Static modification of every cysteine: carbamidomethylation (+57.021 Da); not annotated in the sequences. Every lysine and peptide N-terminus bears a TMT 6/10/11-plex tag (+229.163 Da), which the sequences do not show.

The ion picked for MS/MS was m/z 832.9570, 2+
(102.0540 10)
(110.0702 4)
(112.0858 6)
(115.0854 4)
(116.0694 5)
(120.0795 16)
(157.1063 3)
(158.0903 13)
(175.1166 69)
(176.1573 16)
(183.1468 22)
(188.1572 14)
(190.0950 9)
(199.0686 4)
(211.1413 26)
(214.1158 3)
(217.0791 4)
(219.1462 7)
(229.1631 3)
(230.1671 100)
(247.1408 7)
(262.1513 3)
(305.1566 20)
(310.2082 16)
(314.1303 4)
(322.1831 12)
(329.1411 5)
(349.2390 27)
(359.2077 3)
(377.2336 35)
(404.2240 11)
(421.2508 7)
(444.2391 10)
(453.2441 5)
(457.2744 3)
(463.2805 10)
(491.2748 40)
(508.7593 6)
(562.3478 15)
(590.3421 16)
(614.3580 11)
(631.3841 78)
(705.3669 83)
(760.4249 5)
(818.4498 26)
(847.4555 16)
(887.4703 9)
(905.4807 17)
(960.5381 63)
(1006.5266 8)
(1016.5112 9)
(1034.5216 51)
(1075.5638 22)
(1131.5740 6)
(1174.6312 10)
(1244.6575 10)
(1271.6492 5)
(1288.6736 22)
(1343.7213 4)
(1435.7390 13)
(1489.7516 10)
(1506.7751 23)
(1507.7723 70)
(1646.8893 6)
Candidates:
- FNVDISEPIVFR	confident
Formula: C75[13C]4H122N17[15N]O21 | Share of listed intensity explained: 82% | Cleavages seen: 11 of 11 | Source protein: Integrin alpha-2 domain-containing protein (NEMVEDRAFT_v1g196726, A7RG71) | Residues: 21-32 | Taxon: Nematostella vectensis | Precursor neutral mass: 1663.899 Da
Marked peaks:
230.1671  tag ion
705.3669  b_4
631.3841  y_5
175.1166  y_1
960.5381  y_8
1034.5216  b_7
491.2748  b_2
377.2336  b_1
349.2390  a_1
818.4498  b_5
211.1413  int(PI)
1288.6736  y_11
183.1468  int(PI-CO)
1075.5638  y_9
305.1566  y_2-NH3
905.4807  b_6
847.4555  y_7
310.2082  int(PIV)
120.0795  Imm-F
590.3421  b_3
562.3478  a_3
158.0903  y_1-NH3
322.1831  y_2
614.3580  y_5-NH3
404.2240  y_3-NH3
1174.6312  y_10
1244.6575  b_9
102.0540  Imm-E
463.2805  a_2
887.4703  b_6-H2O
1016.5112  b_7-H2O
1006.5266  a_7
219.1462  int(VF-CO)
421.2508  y_3
247.1408  int(VF)
1131.5740  b_8
112.0858  Imm-R-NH3
760.4249  y_6
1271.6492  y_11-NH3
329.1411  int(NVD)
314.1303  int(SEP)
217.0791  int(SE)
1343.7213  b_10
199.0686  int(SE-H2O)
214.1158  int(NV)
157.1063  y_1-H2O
457.2744  int(PIVF)

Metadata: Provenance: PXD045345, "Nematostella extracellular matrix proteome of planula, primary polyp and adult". Source organism: Nematostella vectensis. Recorded for this sample: material: decellularized mesoglea (extracellular matrix). Digestion protease: trypsin. Data acquired on Q Exactive.